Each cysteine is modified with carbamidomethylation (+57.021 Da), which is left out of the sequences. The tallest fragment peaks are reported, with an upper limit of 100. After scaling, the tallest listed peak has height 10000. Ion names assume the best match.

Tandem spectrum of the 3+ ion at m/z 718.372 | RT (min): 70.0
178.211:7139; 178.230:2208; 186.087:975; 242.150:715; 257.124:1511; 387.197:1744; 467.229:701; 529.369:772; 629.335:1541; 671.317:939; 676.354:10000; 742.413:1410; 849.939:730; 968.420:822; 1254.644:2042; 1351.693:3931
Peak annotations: y3 = 387.197 | y4 = 629.335 | y5 = 742.413 | y10 = 1254.644 | y11 = 1351.693 | y11^2+ = 676.354 | y14^2+ = 849.939 | b2 = 186.087 | b3 = 257.124 | b7-18 = 671.317 | QL internal = 242.150
Potential peptides: {"QGAPTSFLPPEASQLK[GG]PDR": "90%"}
Chemical formula: C94H149N27O31
Calculated monoisotopic mass: 2152.0913 Da
Explained intensity: 69%
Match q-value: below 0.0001
From protein: Heterogeneous nuclear ribonucleoprotein U-like protein 1 (HNRNPUL1, Q9BUJ2)
Neutral mass: 2152.094 Da
Residues whose order the peaks leave open: Q1-G2, P4-T5, S6-L8, P10-Q14, P17-R19

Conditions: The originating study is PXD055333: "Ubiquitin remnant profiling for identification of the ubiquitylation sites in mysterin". Species sampled: Homo sapiens. Sample details: strain: HEK293T; material: cells; extract: K-ε-GG ubiquitin remnant peptide enrichment. Proteins were subjected to digestion with trypsin. Mass spectrometer Orbitrap Fusion Lumos, fragmentation HCD.